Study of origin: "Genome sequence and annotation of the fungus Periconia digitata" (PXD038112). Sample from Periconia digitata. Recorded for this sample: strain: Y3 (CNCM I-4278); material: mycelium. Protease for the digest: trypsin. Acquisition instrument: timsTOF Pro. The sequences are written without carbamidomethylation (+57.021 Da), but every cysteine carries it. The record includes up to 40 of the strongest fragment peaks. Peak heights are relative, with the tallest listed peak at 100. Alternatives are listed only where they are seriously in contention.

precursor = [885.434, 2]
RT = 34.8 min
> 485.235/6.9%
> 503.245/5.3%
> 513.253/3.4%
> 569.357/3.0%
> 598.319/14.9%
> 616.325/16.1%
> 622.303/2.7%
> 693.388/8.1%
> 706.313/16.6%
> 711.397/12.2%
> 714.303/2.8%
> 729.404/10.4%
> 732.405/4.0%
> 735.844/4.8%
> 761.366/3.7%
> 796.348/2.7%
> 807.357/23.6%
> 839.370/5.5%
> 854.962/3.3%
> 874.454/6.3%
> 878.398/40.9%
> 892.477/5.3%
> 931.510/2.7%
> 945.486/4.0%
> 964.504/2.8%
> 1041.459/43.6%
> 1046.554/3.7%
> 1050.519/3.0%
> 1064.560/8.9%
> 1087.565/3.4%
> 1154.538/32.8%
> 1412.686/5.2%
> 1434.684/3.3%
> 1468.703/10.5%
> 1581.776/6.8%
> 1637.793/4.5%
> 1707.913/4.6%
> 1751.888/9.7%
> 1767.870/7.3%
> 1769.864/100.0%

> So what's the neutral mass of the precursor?
1768.853 Da, from (m/z − 1.00728) × 2.

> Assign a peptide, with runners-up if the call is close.
STLGGSILYATGMVDER (prob. 99%)

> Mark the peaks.
  485.235 b6-H2O
  503.245 b6
  598.319 b7-H2O
  616.325 b7
  706.313 y6
  711.397 b8-H2O
  729.404 b8
  807.357 y7
  874.454 b9-H2O
  878.398 y8
  892.477 b9
  945.486 b10-H2O
  1041.459 y9
  1046.554 b11-H2O
  1064.560 b11
  1154.538 y10
  1468.703 y14
  1581.776 y15
  1769.864 parent